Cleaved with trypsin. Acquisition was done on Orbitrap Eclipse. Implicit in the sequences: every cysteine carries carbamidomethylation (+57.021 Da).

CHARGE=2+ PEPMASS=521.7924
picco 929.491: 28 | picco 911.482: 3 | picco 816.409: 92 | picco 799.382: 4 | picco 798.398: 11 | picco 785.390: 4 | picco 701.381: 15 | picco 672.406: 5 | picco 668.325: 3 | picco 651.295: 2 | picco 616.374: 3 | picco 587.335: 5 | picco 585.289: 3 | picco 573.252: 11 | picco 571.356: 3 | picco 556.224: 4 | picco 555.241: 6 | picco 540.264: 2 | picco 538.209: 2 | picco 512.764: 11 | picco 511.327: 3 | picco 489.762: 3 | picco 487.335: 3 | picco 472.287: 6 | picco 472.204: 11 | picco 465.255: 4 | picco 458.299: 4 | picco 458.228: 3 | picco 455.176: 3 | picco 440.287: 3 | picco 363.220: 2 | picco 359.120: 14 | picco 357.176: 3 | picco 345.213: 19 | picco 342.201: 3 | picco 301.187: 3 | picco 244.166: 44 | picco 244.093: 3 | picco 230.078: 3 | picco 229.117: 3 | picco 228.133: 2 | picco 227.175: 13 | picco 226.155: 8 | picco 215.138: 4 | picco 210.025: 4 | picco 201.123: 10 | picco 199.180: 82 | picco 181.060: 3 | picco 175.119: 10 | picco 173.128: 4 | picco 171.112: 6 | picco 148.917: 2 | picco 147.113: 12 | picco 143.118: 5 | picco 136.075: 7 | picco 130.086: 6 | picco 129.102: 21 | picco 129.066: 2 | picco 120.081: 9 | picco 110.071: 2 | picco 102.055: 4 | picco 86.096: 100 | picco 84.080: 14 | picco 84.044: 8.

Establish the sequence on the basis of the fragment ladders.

The precursor's neutral mass is 1041.570 Da, given m/z 521.7924 and charge 2+.

y ions read from the C-terminal end; the starting point is water plus a proton (19.018):
y1 147.113: +128.095 = K
y2 244.166: +97.053 = P
y3 345.213: +101.047 = T
y4 458.299: +113.086 = L/I
y5 587.335: +129.036 = E
y6 701.381: +114.046 = N
y7 816.409: +115.028 = D
y8 929.491: +113.082 = L/I
From: last y ion; to: whole peptide (MH+); difference: 113.09 = L/I

Take a proton (1.007) as the start and read the b series from the N-terminus:
b2 227.175: +226.168 = a gap consistent with L/I + L/I
b3 342.201: +115.026 = D
b5 585.289: +243.088 = possibly D + Q, or E + N, or G + W

The assignment is IIDNELTPK, and calculation gives its mass as 1041.571 Da. The ladders do not distinguish L from I.

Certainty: 0.99
Interpreted peaks:
84.044: immonium E-H2O
84.080: immonium K-NH3
86.096: immonium L/I
102.055: immonium E
129.102: y1-H2O
130.086: y1-NH3
147.113: y1
199.180: a2
201.123: int ID-CO
215.138: int LT
226.155: y2-H2O
227.175: b2
229.117: int ID
230.078: int DN
244.093: int NE
244.166: y2
342.201: b3
345.213: y3
357.176: int NEL
359.120: int DNE
440.287: y4-H2O
458.228: int NELT
458.299: y4
465.255: y8++
472.204: int IDNE
585.289: b5
587.335: y5
701.381: y6
798.398: y7-H2O
799.382: y7-NH3
816.409: y7
911.482: y8-H2O
929.491: y8